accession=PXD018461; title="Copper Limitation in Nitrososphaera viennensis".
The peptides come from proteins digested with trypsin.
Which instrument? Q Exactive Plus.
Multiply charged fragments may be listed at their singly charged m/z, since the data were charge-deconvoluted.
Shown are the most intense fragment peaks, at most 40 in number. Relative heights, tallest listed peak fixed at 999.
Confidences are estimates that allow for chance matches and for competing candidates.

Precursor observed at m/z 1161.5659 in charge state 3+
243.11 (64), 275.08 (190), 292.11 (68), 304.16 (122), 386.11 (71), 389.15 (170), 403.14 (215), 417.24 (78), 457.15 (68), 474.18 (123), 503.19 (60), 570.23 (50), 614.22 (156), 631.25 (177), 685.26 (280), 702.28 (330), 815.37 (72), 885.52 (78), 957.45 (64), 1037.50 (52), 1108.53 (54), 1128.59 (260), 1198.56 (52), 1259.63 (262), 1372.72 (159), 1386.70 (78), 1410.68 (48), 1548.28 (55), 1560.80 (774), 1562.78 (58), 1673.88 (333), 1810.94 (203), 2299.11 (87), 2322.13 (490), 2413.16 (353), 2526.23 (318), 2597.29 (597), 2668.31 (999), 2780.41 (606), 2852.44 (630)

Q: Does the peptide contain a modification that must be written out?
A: Yes, modified as follows: carbamidomethylation on C3.

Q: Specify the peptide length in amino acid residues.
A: It contains 31 residues.

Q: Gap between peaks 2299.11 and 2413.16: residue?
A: Taking the difference yields 114.05, in agreement with asparagine (N), residue mass 114.04.

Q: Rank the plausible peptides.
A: DIC(cam)NQALAALNSGNTEHLGMLMNENQLLLER (prob. 98%)

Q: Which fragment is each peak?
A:
internal NQ	243.11
internal C(cam)N	275.08
y_2	304.16
b_3	389.15
internal C(cam)NQ	403.14
y_3	417.24
internal C(cam)NQA	474.18
b_4	503.19
b_5-NH3	614.22
b_5	631.25
b_6-NH3	685.26
b_6	702.28
b_7	815.37
y_7	885.52
b_9	957.45
y_9	1128.59
y_21-NH3^2+	1198.56
y_10	1259.63
y_11	1372.72
y_13	1560.80
y_14	1673.88
y_15	1810.94
y_20	2299.11
y_21	2413.16
y_22	2526.23
y_23	2597.29
y_24	2668.31
y_26	2852.44

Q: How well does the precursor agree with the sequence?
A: The mass error is +0.2 ppm, as the calculated m/z is 1161.5657.